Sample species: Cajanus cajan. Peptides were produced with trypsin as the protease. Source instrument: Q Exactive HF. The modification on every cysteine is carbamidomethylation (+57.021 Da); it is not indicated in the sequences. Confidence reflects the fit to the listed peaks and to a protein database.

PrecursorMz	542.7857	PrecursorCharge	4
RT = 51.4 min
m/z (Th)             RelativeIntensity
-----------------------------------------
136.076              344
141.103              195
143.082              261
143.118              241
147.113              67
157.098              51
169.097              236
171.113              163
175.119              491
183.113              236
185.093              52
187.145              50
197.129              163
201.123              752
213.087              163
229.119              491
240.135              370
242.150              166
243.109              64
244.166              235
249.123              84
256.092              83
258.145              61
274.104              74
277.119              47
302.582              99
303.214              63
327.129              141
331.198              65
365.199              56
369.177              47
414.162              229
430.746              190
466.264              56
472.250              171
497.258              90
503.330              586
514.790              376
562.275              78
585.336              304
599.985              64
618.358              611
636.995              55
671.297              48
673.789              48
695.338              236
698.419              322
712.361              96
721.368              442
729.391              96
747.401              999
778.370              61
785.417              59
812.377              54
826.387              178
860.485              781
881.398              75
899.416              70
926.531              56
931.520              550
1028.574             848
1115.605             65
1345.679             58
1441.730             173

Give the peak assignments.
175.119 y1+, 303.214 y2+, 503.330 y4+, 618.358 y5+, 747.401 y6+, 860.485 y7+, 430.746 y7++, 931.520 y8+, 466.264 y8++, 1028.574 y9+, 514.790 y9++, 1115.605 y10+, 1441.730 y13+, 721.368 y13++, 785.417 y14++, 599.985 y16+++, 143.082 b2+, 242.150 b3+, 729.391 y6-H2O+, 365.199 y6-H2O++, 712.361 y13-H2O++, 141.103 int(PA-CO), 143.118 int(AV-CO), 157.098 int(SP-CO), 169.097 int(PA), 171.113 int(AV), 183.113 int(SL-H2O), 185.093 int(SP), 201.123 int(SL), 213.087 int(PD), 229.119 int(VE), 240.135 int(EK-H2O), 258.145 int(EK), 327.129 int(PDN), 414.162 int(PDNS)

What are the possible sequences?
AAVEVEKPDNSPALEDSLKR [high]

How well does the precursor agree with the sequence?
The calculated m/z equals 542.7853; accordingly, the error equals +0.7 ppm.